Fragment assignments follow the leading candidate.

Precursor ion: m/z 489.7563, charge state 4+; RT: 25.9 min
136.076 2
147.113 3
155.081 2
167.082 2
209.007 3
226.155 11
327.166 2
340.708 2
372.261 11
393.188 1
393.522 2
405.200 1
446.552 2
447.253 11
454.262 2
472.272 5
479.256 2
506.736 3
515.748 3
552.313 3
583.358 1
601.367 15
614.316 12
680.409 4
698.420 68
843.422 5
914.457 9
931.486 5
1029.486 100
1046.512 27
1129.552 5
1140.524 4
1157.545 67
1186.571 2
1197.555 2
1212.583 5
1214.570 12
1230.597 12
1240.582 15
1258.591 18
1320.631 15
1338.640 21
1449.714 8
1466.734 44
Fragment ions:
- y1, 147.113
- internal-PG, 155.081
- internal-PK, 226.155
- internal-QTP, 327.166
- y7-H2O(2+), 340.708
- y3, 372.261
- b8-NH3(2+), 506.736
- internal-PGATPK, 552.313
- y6-H2O, 583.358
- y6, 601.367
- b4, 614.316
- y7-H2O, 680.409
- y7, 698.420
- b6, 843.422
- b7, 914.457
- b8, 1029.486
- a9, 1129.552
- b9-NH3, 1140.524
- b9, 1157.545
- a10, 1230.597
- b10-H2O, 1240.582
- b10, 1258.591
Possible peptides:
1. RRWDQTADQTPGATPKK (prob. 99%)
PTMs: none; Chemical formula: C83H134N28O27; Error: -0.6 ppm; Share of listed intensity explained: 67%; Bond coverage: 9 of 16; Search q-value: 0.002; From protein: Splicing factor 3B subunit 1 (SF3B1, O75533); Position in protein: 198-214; Measured neutral mass: 1954.996 Da

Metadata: Sample source (organism): Homo sapiens. Enzyme field: none; sample not digested. Note that the instrument was orbitrap.